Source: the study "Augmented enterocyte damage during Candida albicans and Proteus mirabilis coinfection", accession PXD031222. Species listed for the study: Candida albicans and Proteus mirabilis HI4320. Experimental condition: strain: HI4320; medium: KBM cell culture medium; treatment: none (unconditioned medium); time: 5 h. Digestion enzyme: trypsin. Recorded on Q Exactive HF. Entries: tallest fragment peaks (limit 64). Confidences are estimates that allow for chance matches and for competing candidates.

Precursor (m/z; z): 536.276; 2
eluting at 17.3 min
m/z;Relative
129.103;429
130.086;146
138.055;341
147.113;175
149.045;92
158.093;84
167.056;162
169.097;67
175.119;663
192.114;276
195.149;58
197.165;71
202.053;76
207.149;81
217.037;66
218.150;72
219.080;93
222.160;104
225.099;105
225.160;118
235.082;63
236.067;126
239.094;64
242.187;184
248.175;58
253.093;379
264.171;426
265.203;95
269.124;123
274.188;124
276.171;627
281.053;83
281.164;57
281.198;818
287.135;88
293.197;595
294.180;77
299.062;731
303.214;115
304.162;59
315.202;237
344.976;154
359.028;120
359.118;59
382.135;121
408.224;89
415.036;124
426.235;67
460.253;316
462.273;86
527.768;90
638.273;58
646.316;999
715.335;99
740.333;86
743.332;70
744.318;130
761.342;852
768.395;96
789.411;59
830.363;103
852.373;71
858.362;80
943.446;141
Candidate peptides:
#1 KISN(-17.03)GEGVER - 0.75
#2 something unlisted - 0.25
Peak assignments: 158.093 -> y1-NH3, 175.119 -> y1, 225.160 -> b2-NH3, 242.187 -> b2, 287.135 -> y2-NH3, 304.162 -> y2, 408.224 -> b4-H2O, 426.235 -> b4, 460.253 -> y4, 646.316 -> y6, 743.332 -> y7, 768.395 -> b8, 830.363 -> y8, 943.446 -> y9